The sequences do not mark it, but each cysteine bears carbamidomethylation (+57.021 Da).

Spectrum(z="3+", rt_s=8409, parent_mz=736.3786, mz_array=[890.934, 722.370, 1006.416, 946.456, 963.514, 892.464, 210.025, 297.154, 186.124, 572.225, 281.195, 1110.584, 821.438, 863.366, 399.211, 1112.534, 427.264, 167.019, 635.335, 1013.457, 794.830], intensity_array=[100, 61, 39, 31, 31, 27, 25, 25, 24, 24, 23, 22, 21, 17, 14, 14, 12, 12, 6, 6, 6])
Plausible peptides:
  GKLQPTEEDVFAAVSHVHSR, probability 90%
Mods: none
Formula: C96H151N29O31
Theoretical neutral mass: 2206.1131 Da
Precursor mass error: +0.4 ppm
Intensity explained: 69%
Cleavages seen: 9 of 19
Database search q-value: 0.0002
Source protein: Amidophosphoribosyltransferase (purF, Q88LD5)
Position in protein: 143-162
Species: Pseudomonas putida
Annotated peaks:
b2: 186.124
b3-18: 281.195
y3: 399.211
b4: 427.264
y5: 635.335
y6: 722.370
y7: 821.438
y16^2: 890.934
y8: 892.464
y17-17^2: 946.456
y9: 963.514
y10: 1110.584

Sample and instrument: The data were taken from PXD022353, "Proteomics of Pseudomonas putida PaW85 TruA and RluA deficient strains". Sample: Pseudomonas putida KT2440. Conditions of this sample: strain: PaW85 (KT2440 isogenic); material: whole cells; genotype: wild type; medium: M9 glucose + casamino acids; time: mid-log phase. Digestion was done with trypsin. Instrument: LTQ Orbitrap XL.